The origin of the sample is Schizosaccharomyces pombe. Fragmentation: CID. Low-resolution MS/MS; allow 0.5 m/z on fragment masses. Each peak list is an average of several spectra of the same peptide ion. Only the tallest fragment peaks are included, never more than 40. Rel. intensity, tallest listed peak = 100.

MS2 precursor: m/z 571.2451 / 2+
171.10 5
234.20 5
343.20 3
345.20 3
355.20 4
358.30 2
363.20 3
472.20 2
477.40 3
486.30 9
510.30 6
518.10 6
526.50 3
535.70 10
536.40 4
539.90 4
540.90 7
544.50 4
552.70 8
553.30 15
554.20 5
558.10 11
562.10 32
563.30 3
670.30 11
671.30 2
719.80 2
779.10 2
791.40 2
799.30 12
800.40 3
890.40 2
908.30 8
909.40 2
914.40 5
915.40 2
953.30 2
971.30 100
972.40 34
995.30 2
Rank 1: AVGDEC(cam)FESK [very strong, 99%]
Modifications: carbamidomethylation on C6 | Calculated monoisotopic mass: 1140.4757 Da | Matched intensity: 76% | Source protein: Probable clathrin heavy chain (chc1, Q10161) | Position in protein: 1196-1205 | Residues whose order the peaks leave open: none
Peak annotations: 171.10 -> b2, 234.20 -> y2, 343.20 -> b4, 345.20 -> y3-H2O, 363.20 -> y3, 472.20 -> b5, 486.30 -> y8 2+, 510.30 -> y4, 535.70 -> y9 2+, 562.10 -> precursor-H2O 2+, 670.30 -> y5, 671.30 -> y5 iso1, 799.30 -> y6, 800.40 -> y6 iso1, 890.40 -> b8-H2O, 908.30 -> b8, 909.40 -> b8 iso1, 914.40 -> y7, 915.40 -> y7 iso1, 953.30 -> y8-H2O, 971.30 -> y8, 972.40 -> y8 iso1, 995.30 -> b9